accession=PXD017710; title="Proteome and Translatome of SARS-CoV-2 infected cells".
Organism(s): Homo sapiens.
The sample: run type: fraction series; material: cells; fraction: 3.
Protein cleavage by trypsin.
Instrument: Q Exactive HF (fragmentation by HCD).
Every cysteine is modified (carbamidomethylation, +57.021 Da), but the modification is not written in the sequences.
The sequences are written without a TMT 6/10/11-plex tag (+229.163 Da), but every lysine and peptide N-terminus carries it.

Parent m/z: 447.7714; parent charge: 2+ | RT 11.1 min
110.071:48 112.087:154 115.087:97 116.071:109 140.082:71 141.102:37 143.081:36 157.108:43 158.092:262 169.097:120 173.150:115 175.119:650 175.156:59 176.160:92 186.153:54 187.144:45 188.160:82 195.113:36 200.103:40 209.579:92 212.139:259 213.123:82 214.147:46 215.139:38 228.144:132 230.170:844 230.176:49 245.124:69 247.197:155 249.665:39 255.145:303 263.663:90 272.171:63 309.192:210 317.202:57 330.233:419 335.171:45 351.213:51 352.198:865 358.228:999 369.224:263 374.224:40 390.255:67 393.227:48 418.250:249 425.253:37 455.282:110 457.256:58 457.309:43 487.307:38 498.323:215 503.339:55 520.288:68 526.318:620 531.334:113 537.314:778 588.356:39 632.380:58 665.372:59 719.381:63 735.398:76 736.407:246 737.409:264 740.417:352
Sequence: PAGAPPR
Estimated probability: 20%
Next best: PGAAPPR [15%]; AGPAPPR [10%]; APGAPPR [10%]; other [45%]
Marked peaks, assuming the first: imm. R-NH3 = 112.087; y1-H2O = 157.108; y1-NH3 = 158.092; y1 = 175.119; internal AGA = 200.103; cleaved tag = 230.170; y2-NH3 = 255.145; y2 = 272.171; y3-H2O = 351.213; y3-NH3 = 352.198; y3 = 369.224; b3 = 455.282; a4 = 498.323; b4 = 526.318